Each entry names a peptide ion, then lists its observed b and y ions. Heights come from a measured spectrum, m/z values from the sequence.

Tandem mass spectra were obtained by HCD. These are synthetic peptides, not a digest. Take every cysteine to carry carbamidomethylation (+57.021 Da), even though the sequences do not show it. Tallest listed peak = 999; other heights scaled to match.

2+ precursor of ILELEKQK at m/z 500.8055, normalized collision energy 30
147.113|130 "y1"
227.175|340 "b2"
356.218|110 "b3"
444.263|100 "y7 2+"
469.302|20 "b4"
532.309|130 "y4"
645.393|340 "y5"
774.436|999 "y6"
887.520|280 "y7"

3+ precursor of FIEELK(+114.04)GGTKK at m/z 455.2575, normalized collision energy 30
147.113|180 "y1"
261.160|240 "b2"
275.208|60 "y2"
366.722|90 "y6 2+"
376.255|20 "y3"
390.202|30 "b3"
423.264|200 "y7 2+"
433.277|70 "y4"
487.785|150 "y8 2+"
490.298|679 "y5"
519.245|50 "b4"
552.306|999 "y9 2+"
608.848|500 "y10 2+"
632.329|20 "b5"
732.436|280 "y6"
845.520|190 "y7"
974.563|110 "y8"
1103.605|50 "y9"

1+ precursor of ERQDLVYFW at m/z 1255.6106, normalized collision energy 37
205.097|50 "y1"
286.151|240 "b2"
352.166|90 "y2"
414.210|60 "b3"
529.237|999 "b4"
642.321|190 "b5"
741.389|130 "b6"
904.452|110 "b7"
1051.521|120 "b8"
1126.568|100 "y8"

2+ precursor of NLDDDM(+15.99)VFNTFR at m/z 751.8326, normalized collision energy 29
175.119|180 "y1"
228.134|559 "b2"
322.187|200 "y2"
343.161|120 "b3"
423.235|230 "y3"
458.188|50 "b4"
465.729|20 "y7 2+"
523.242|10 "y8 2+"
537.278|490 "y4"
573.215|60 "b5"
638.269|20 "y10 2+"
684.346|999 "y5"
694.811|40 "y11 2+"
720.250|40 "b6"
783.415|420 "y6"
819.319|50 "b7"
930.450|210 "y7"
966.387|20 "b8"
1045.477|180 "y8"
1160.504|320 "y9"
1275.531|879 "y10"